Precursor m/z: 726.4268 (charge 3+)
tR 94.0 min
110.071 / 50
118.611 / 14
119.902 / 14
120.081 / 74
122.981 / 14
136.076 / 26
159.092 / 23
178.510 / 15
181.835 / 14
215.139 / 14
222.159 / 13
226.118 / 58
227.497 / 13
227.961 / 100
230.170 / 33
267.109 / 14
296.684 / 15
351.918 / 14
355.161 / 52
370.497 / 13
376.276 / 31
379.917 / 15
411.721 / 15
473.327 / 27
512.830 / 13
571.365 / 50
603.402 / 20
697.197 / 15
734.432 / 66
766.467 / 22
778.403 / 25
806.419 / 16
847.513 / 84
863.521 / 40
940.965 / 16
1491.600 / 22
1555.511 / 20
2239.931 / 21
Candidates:
#1 (+229.16)-LLDYLPQEIPYNLK(+229.16) | 99%
Precursor mass error: +1.7 ppm | Intensity explained: 39% | Bonds covered: 7 of 13 | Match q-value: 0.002 | Protein match: GTPase Era, mitochondrial (Dmel\CG7488, Q9VG07) | Residues: 288-301 | Organism: Drosophila melanogaster | Neutral mass: 2176.259 Da | Order not shown by the fragments: L1-D3, P6-I9, N12-L13
Ions assigned: {"847.51": "b5+", "734.43": "b4+", "355.16": "internal-PQE", "571.37": "b3+", "863.52": "y5+", "230.17": "cleaved tag", "376.28": "y1+", "136.08": "imm(Y)", "766.47": "y4+", "603.40": "y3+"}

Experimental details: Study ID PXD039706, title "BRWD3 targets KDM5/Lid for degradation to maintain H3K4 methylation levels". The sample analysed here came from Drosophila melanogaster. The sample: material: embryos; time: 18-24 h after egg laying; extract: anti-HA immunoprecipitation; mixed conditions: BRWD3-HA IP and Oregon-R control IP, 3 replicates each. Proteolysis: trypsin. The mass spectrometer used was Orbitrap Fusion, with HCD as the fragmentation method.